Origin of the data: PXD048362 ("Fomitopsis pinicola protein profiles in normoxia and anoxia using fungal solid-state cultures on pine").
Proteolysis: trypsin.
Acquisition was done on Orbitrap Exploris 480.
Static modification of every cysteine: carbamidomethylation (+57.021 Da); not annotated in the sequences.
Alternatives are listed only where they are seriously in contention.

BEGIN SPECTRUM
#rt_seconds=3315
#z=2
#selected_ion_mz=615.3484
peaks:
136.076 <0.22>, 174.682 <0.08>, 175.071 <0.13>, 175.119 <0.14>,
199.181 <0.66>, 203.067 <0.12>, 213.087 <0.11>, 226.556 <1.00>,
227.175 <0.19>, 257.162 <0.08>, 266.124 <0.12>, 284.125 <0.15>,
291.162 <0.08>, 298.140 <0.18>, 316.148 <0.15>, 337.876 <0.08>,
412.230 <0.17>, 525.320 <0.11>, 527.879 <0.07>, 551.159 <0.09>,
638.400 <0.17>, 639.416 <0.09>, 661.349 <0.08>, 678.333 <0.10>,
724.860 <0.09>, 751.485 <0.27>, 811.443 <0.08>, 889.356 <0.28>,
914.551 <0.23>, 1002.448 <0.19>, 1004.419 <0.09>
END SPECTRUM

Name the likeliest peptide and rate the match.
1) DSLYILIHQK (very strong)

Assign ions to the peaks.
136.08 is Y immonium | 175.07 is a2 | 203.07 is b2 | 257.16 is y2-H2O | 298.14 is b3-H2O | 316.15 is b3 | 412.23 is y3 | 525.32 is y4 | 638.40 is y5 | 751.49 is y6 | 914.55 is y7

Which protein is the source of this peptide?
Cytochrome b5 heme-binding domain-containing protein (FOMPIDRAFT_1022249, S8EF61, Fomitopsis schrenkii), residues 19 to 28.

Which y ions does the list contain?
y3, y4, y5, y6 and y7.